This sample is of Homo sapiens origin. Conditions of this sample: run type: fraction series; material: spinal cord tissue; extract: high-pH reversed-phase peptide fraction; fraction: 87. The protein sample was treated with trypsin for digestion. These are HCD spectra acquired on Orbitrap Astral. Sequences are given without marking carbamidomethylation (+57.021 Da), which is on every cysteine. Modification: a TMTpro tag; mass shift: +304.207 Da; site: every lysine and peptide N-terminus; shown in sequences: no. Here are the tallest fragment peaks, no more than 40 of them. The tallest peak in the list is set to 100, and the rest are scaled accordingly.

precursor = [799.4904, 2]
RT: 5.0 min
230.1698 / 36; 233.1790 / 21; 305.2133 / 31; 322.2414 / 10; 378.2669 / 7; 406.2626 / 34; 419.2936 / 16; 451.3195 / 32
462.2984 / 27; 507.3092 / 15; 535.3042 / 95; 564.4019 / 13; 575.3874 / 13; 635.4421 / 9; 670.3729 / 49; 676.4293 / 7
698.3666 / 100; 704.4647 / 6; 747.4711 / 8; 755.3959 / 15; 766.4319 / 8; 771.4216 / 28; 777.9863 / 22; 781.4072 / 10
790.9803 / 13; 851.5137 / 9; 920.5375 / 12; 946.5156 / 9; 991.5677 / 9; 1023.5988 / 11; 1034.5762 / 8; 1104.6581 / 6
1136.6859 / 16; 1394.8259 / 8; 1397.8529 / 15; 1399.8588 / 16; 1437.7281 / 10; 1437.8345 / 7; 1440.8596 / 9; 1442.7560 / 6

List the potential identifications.
R(cit)ITASEALK
Probability correct: 90%

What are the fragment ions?
451.32 y1 | 564.40 y2 | 635.44 y3 | 851.51 y5 | 1023.60 y7 | 1136.69 y8 | 462.30 b1 | 575.39 b2 | 676.43 b3 | 747.47 b4 | 1034.58 b7 | 946.52 b6-NH3 | 790.98 parent-NH3++ | 305.21 whole tag